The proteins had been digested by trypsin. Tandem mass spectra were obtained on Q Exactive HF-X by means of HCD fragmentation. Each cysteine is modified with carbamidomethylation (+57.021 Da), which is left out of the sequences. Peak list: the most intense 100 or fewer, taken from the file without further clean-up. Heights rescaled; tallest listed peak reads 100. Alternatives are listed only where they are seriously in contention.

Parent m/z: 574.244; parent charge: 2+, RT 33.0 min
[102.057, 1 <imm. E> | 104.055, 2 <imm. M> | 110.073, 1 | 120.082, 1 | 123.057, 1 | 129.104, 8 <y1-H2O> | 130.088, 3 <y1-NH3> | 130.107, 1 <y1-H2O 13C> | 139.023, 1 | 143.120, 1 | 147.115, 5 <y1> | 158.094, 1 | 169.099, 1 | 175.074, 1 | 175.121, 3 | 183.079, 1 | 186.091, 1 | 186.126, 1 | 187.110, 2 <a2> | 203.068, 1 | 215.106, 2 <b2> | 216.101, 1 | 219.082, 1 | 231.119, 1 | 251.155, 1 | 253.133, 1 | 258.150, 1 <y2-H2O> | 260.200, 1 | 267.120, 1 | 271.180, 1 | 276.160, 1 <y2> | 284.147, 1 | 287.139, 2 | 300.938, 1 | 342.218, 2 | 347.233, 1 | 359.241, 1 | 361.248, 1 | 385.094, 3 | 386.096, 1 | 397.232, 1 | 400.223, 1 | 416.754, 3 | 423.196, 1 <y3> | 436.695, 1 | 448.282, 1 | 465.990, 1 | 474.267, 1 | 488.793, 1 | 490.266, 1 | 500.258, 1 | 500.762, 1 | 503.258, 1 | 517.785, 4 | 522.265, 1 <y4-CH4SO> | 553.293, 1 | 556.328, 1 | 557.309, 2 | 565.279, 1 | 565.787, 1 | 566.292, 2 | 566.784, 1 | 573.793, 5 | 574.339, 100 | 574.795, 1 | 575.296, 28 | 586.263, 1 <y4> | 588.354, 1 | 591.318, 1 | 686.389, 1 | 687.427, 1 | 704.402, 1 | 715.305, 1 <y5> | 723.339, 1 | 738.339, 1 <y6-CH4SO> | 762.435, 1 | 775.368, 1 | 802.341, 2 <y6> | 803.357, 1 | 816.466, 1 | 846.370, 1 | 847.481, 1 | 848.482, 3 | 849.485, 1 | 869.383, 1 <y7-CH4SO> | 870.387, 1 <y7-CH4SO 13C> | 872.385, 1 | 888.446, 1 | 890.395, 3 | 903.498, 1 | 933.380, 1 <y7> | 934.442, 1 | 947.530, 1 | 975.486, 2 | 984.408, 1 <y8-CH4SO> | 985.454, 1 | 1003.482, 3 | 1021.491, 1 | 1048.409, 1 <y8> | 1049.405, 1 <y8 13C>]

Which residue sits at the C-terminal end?
Lysine (K).

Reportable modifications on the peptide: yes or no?
Yes: oxidation on M7.

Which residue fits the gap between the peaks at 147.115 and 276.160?
The gap is 129.045, which matches glutamate (E), residue mass 129.043.

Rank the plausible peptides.
VDMSEYM(+15.99)EK (prob. 99%)
Probably co-isolated: ASSSEVTQAIR, charge 2, m/z 574.81; its peaks: 175.121 y1, 588.354 y5, 687.427 y6, 816.466 y7, 903.498 y8